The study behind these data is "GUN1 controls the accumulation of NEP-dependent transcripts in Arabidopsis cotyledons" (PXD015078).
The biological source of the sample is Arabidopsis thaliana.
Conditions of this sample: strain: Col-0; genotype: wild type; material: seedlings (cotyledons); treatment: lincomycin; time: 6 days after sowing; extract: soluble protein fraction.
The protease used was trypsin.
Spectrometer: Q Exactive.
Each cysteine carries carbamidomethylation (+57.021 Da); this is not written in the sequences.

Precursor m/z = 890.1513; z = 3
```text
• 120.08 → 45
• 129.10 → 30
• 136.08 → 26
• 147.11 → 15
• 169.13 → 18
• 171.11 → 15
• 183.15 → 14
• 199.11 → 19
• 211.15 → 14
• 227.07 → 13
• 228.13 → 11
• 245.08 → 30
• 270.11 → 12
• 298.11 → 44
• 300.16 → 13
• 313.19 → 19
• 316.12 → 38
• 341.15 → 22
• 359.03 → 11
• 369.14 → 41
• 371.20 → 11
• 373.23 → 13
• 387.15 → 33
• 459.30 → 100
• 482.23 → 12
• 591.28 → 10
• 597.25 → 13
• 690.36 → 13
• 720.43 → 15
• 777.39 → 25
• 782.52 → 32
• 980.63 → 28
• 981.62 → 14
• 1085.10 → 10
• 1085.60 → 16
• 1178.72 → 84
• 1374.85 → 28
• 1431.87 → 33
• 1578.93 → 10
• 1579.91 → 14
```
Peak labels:
147.11	y1 +K
459.30	y4 +PSK
782.52	y7 +PLI
980.63	y9 +PT
1178.72	y11 +PT
1374.85	y13 +PV
1431.87	y14 +G
1578.93	y15 +F
1085.10	y21++
245.08	b2 +ED
316.12	b3 +A
387.15	b4 +A
129.10	y1-H2O
227.07	b2-H2O
298.11	b3-H2O
369.14	b4-H2O
482.23	b5-H2O
597.25	b6-H2O
171.11	int LG
183.15	int PL-CO
199.11	int PT
211.15	int PL
300.16	int AID
313.19	int PSK
371.20	int DAAI
120.08	imm. F
136.08	imm. Y
1085.60	y21++ isotope
Sequences that fit: {"EDAAIDALGAYFGPVPTPTPLIPSKK": 0.90}
PTMs: none; Calculated monoisotopic mass: 2667.4160 Da; Precursor mass error: +6.0 ppm; Intensity explained: 82%; Bonds covered: 12 of 25; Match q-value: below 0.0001; Order taken from the database: E1-D2, D6-Y11, P14-V15, P16-T17, P18-T19, P20-I22, P23-K25